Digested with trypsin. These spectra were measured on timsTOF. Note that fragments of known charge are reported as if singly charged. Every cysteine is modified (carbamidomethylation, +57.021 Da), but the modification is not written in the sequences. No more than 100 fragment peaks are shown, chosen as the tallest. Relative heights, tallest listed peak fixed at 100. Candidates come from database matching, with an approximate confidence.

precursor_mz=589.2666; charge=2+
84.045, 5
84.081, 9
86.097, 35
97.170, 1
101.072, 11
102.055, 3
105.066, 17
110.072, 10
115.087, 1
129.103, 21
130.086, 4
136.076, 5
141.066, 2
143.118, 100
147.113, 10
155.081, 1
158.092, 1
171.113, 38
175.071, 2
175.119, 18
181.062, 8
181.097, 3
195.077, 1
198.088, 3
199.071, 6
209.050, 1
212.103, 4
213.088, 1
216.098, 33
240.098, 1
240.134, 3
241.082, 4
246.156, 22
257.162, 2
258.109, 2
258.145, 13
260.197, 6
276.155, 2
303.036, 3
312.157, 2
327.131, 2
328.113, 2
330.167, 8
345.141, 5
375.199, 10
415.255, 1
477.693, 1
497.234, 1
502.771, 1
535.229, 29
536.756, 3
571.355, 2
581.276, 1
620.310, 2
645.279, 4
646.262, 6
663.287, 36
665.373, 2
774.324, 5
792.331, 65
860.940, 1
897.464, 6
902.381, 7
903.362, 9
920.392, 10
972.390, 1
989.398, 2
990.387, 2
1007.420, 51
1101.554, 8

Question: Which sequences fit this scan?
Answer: GISQEQCEAR
Conf.: 99%
Close rivals: none close

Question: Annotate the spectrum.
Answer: y1+ at 175.119 | y2+ at 246.156 | y3+ at 375.199 | y4+ at 535.229 | y5+ at 663.287 | y6+ at 792.331 | y7+ at 920.392 | y8+ at 1007.420 | b2+ at 171.113 | b3+ at 258.145 | y1-NH3+ at 158.092 | y5-H2O+ at 645.279 | y5-NH3+ at 646.262 | y6-H2O+ at 774.324 | y7-H2O+ at 902.381 | y7-NH3+ at 903.362 | y8-NH3+ at 990.387 | b3-H2O+ at 240.134 | b5-H2O+ at 497.234 | a2+ at 143.118 | internal SQ-H2O at 198.088 | internal SQ at 216.098 | internal QE-H2O at 240.098 | internal QE at 258.109 | internal SQE-H2O at 327.131 | internal SQE at 345.141 | E-H2O immonium at 84.045 | L/I immonium at 86.097 | Q immonium at 101.072 | E immonium at 102.055